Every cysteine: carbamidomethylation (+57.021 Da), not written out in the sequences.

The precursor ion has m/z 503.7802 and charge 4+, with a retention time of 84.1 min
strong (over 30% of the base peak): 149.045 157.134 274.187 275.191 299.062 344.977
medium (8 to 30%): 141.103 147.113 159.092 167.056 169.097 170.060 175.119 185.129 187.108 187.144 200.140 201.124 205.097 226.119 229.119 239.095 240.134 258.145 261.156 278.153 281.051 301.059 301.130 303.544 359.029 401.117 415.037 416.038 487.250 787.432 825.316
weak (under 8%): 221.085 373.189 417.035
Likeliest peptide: FGLPAAALAIYHTAKPENK
ID confidence: more likely than not
Assignments: 147.113 y1, 205.097 b2, 261.156 y2, 487.250 y4, 787.432 y7

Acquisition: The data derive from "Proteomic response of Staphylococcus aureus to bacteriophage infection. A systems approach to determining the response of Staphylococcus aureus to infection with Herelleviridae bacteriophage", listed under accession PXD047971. Species sampled: Staphylococcus aureus. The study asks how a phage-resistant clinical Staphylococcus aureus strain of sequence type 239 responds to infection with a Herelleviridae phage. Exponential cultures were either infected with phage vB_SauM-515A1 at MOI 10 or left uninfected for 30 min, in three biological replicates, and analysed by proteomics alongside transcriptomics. Conditions of this sample: strain: SA191REV (sequence type 239); material: cells; medium: LB. enzyme=trypsin. The data come from Q Exactive HF.